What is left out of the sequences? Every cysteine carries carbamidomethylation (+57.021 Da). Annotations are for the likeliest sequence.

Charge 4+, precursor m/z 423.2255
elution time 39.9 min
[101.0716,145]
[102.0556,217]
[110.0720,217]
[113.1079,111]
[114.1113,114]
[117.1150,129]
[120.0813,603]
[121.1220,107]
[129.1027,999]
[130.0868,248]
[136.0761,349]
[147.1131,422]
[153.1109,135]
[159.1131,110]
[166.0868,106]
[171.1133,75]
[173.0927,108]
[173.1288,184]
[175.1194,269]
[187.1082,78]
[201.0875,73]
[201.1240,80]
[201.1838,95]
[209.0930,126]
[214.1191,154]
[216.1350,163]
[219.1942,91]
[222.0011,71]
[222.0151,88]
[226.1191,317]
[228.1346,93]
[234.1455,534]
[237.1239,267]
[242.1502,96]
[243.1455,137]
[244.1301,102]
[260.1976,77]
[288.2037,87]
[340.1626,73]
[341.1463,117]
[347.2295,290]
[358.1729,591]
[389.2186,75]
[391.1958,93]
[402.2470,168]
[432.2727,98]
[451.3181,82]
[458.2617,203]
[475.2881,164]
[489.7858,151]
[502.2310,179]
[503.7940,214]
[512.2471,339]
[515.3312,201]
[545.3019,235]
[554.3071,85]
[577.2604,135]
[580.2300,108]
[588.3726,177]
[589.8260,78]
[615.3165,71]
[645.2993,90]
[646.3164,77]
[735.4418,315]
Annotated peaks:
y1-H2O 129.1027
imm(F) 120.0813
b3 358.1729
y2 234.1455
y1 147.1131
b5 512.2471
b2-NH3 226.1191
y6 735.4418
y3 347.2295
y1-NH3 130.0868
y9-H2O^2 545.3019
imm(E) 102.0556
y4-NH3 458.2617
internal-IS-CO 173.1288
y5 588.3726
y4 475.2881
y2-H2O 216.1350
y8^2 489.7858
imm(Q) 101.0716
b2 243.1455
b3-NH3 341.1463
internal-AE-CO 173.0927
internal-KD 244.1301
y7^2 432.2727
internal-IQ 242.1502
internal-DKF 391.1958
y9^2 554.3071
internal-IS 201.1240
y10^2 589.8260
internal-FIQ 389.2186
internal-AE 201.0875
b3-H2O 340.1626
Best candidate: NKDPGAEDKFIQISK (99%)
Elemental formula: C74H120N20O25 | Precursor mass error: -0.3 ppm | Explained intensity: 64% | Cleavages seen: 12 of 14 | Taxon: Homo sapiens | Measured neutral mass: 1688.873 Da | Residues whose order the peaks leave open: N1-K2, P4-G5

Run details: Sample organism: Homo sapiens. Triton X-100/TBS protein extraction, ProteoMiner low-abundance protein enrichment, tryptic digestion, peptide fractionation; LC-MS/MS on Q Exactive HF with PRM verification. The digestion used trypsin. These are HCD spectra.